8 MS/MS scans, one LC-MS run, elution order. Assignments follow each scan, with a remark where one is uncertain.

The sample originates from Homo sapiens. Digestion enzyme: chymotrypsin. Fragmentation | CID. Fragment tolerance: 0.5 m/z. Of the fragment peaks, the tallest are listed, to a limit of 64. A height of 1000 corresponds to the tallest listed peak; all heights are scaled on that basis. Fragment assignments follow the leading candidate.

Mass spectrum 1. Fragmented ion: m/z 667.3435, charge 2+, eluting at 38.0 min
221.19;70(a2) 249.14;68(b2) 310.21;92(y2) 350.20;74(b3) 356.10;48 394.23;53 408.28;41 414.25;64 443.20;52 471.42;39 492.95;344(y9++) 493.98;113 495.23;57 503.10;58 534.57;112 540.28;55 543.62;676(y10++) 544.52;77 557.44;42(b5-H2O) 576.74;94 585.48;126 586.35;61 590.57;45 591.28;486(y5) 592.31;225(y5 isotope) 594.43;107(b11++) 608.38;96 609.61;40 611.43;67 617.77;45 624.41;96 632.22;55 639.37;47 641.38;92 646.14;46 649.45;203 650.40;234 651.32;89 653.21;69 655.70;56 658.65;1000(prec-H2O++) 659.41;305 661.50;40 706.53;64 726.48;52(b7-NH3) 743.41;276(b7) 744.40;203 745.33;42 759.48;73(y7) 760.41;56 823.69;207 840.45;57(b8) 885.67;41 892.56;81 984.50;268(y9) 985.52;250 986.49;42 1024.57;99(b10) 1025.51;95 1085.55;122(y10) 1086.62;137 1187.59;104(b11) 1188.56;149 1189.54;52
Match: TFTPKPAPPSYQ
Conf.: very strong, 99%

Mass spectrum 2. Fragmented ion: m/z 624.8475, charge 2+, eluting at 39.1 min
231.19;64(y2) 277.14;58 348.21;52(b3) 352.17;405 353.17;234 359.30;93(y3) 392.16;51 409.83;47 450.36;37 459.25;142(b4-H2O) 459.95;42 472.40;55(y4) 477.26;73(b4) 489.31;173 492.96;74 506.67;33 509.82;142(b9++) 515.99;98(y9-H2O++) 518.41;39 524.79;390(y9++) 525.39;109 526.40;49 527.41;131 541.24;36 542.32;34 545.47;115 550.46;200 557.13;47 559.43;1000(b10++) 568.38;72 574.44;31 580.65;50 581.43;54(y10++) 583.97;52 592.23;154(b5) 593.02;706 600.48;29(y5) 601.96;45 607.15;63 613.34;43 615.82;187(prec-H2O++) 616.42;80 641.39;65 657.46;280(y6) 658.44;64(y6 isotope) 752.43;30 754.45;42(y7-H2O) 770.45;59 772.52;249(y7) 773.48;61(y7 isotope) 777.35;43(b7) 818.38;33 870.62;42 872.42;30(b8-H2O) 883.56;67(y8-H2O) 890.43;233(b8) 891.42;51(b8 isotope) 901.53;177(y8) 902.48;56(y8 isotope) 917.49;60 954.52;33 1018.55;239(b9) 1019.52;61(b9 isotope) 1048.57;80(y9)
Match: SLM[Oxidation]EN[Deamidated]GKIKVL
Conf.: very strong, 99%

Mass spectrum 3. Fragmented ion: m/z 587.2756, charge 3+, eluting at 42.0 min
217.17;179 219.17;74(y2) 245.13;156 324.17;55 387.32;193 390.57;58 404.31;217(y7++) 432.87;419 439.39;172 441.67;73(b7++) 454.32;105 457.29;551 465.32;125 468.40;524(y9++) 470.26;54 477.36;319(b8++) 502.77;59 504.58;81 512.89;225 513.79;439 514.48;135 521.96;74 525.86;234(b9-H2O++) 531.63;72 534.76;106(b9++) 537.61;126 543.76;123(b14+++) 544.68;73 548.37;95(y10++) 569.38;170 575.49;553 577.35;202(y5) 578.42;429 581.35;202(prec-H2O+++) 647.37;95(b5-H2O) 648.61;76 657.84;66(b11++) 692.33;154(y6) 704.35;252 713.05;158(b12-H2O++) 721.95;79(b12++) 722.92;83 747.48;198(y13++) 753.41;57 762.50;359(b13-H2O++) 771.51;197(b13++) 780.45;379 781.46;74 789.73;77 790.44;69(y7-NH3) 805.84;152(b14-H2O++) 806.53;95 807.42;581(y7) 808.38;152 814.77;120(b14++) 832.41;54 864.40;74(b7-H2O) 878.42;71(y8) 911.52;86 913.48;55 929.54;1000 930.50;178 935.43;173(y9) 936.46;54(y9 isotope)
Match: EHRLEC[Carbamidomethyl]GAN[Deamidated]DMKVSL
Conf.: very strong, 99%

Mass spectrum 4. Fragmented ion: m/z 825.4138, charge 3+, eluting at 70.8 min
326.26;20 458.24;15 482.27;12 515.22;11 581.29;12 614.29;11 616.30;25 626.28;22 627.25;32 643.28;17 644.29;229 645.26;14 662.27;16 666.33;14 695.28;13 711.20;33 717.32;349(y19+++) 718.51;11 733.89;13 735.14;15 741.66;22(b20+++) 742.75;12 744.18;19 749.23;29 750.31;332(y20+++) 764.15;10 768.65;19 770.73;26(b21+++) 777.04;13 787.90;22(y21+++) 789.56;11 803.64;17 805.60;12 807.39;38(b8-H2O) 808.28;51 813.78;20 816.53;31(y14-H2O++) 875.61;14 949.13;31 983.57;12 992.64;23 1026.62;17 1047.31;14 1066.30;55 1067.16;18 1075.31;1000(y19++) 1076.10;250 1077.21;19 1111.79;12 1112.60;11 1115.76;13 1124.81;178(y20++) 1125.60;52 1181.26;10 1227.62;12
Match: ILVPSSQ[Deamidated]VDGKNVTC[Carbamidomethyl]KVEHESF
Conf.: very weak, 35%
Also possible: ILVPSSQVDGKN[Deamidated]VTC[Carbamidomethyl]KVEHESF - very weak, 20%; anything else - weak, 45%

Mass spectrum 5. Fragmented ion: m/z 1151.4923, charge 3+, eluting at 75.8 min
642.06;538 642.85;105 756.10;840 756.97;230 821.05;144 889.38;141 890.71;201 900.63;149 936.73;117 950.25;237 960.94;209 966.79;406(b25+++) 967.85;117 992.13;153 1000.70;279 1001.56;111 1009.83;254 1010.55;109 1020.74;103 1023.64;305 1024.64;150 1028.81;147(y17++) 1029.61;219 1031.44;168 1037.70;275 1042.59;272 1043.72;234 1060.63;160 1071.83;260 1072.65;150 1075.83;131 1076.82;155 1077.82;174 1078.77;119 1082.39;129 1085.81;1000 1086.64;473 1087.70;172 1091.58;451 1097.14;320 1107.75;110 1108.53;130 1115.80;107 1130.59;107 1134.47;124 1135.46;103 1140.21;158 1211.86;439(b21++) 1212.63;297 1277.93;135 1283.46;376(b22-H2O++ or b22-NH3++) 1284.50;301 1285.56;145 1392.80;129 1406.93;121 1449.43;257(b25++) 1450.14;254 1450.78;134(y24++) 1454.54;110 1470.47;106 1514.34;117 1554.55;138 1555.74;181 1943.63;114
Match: RLAPN[Deamidated]GRN[Deamidated]C[Carbamidomethyl]QDIDEC[Carbamidomethyl]VTGIHNC[Carbamidomethyl]SINETC[Carbamidomethyl]F
Conf.: very weak, 25%
Also possible: RLAPN[Deamidated]GRNC[Carbamidomethyl]QDIDEC[Carbamidomethyl]VTGIHNC[Carbamidomethyl]SIN[Deamidated]ETC[Carbamidomethyl]F - very weak, 20%; RLAPNGRNC[Carbamidomethyl]QDIDEC[Carbamidomethyl]VTGIHN[Deamidated]C[Carbamidomethyl]SIN[Deamidated]ETC[Carbamidomethyl]F - very weak, 20%; RLAPN[Deamidated]GRNC[Carbamidomethyl]QDIDEC[Carbamidomethyl]VTGIHN[Deamidated]C[Carbamidomethyl]SINETC[Carbamidomethyl]F - very weak, 15%; anything else - very weak, 20%

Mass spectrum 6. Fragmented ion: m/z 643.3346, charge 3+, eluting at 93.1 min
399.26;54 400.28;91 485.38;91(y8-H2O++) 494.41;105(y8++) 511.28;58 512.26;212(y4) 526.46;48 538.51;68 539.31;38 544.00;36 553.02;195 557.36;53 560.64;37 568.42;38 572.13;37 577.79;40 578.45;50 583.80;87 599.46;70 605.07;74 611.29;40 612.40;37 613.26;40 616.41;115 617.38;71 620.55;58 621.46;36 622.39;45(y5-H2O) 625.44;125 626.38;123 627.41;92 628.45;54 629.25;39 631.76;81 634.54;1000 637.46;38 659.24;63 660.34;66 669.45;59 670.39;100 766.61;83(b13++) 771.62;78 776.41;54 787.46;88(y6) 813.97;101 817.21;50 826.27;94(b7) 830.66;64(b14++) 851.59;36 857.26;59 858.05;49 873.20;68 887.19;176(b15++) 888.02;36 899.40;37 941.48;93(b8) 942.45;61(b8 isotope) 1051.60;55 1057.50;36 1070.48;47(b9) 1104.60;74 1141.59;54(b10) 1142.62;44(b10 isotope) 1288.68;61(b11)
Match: INLRDITDEAFKDQIH
Conf.: very strong, 99%

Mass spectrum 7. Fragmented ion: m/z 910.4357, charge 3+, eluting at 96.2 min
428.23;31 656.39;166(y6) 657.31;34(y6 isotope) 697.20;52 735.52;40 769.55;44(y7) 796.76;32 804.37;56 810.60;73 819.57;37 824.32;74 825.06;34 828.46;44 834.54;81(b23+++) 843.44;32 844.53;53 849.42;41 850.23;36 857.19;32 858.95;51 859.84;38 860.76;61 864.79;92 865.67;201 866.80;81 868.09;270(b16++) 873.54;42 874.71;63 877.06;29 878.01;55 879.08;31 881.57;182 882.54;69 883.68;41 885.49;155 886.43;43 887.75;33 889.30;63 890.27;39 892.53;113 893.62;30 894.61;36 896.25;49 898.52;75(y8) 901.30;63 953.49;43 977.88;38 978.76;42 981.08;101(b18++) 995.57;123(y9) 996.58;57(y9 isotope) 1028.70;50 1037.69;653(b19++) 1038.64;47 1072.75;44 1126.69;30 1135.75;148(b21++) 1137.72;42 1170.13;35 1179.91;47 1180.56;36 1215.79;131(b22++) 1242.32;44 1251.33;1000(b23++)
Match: LNGADSAKC[Carbamidomethyl]TEEGKWSPELPVC[Carbamidomethyl]API
Conf.: strong, 90%

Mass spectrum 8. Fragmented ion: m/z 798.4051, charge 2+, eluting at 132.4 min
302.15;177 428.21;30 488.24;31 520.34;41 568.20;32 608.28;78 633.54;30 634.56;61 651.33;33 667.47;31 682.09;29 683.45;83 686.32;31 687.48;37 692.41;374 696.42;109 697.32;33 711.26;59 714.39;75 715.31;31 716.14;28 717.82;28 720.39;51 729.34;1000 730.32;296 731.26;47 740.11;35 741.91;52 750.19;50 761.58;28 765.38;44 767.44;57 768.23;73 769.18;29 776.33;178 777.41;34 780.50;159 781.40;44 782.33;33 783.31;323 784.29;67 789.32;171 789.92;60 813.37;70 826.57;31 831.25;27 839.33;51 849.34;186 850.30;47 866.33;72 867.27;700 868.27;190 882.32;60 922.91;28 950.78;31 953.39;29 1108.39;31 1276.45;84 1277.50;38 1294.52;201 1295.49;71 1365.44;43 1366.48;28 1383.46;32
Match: no confident match